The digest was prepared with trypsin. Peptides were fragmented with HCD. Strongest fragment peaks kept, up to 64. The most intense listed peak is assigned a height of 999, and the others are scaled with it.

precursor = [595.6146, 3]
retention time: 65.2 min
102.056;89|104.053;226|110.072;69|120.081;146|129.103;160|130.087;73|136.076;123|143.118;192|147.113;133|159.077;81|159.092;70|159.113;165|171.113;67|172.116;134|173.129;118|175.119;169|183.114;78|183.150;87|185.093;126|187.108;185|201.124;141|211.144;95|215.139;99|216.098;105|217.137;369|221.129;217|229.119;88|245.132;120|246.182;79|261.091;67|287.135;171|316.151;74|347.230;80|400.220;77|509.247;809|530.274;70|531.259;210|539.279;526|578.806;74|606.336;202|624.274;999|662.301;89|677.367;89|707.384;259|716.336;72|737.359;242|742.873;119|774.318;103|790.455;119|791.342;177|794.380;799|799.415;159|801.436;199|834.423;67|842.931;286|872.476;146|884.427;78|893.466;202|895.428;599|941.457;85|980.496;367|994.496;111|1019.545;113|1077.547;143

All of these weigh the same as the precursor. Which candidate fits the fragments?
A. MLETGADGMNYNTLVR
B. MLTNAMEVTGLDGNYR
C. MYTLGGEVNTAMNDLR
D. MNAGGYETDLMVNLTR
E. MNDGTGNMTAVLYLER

Option B.

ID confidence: 99%
Marked peaks:
  624.274 y5
  509.247 y4
  794.380 y7
  895.428 y8
  217.137 a2
  737.359 y6
  104.053 immonium M
  531.259 b5
  143.118 internal GL-CO
  791.342 b7
  287.135 internal TNA
  175.119 y1
  201.124 internal VT
  136.076 immonium Y
  245.132 b2
  173.129 internal VT-CO
  994.496 y9
  216.098 internal TN
  774.318 b7-NH3
  215.139 internal LT
  102.056 immonium E
  662.301 b6
  229.119 internal EV
  159.077 internal TG
  183.114 internal VT-H2O
  400.220 internal LTNA
  261.091 internal ME
  171.113 internal GL